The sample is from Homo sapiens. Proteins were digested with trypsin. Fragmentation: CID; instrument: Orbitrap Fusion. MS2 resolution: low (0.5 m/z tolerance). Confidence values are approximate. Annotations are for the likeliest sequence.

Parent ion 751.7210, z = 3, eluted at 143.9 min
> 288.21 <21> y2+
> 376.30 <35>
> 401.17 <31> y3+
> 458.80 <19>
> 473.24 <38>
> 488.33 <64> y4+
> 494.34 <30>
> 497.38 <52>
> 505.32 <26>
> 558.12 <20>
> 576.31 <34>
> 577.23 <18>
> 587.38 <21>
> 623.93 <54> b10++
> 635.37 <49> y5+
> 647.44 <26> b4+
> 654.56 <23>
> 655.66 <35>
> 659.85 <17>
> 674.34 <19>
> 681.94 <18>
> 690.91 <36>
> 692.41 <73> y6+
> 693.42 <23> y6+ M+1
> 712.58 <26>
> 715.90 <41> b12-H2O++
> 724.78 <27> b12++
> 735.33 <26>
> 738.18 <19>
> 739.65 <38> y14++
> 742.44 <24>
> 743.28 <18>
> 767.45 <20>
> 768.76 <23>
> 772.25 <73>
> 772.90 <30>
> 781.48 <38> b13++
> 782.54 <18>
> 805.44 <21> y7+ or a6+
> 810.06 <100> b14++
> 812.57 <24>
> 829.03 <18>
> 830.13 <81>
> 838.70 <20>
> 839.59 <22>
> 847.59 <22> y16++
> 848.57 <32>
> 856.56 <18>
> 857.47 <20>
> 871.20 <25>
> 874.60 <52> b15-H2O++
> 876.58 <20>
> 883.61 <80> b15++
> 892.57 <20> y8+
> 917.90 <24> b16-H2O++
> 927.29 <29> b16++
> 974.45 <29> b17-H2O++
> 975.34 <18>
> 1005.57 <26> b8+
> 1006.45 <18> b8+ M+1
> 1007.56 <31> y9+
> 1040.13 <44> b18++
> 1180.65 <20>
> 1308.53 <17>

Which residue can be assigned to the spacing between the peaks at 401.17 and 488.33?
They sit 87.16 apart, and that matches serine (S) (residue mass 87.03).

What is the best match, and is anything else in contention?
{"[TMT6plex]-DSQSEGTAQLDSIGFSIIR": "99%"}

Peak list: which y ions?
y2, y3, y4, y5, y6, y8, y9, y14 and y16.

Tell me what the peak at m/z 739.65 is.
The signal at m/z 739.65 is annotated y14++: the last 14 residues (GTAQLDSIGFSIIR), charge 2+.

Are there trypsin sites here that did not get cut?
No, none.

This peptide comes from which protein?
Rho GTPase-activating protein 26 (ARHGAP26, Q9UNA1), residues 376 to 394.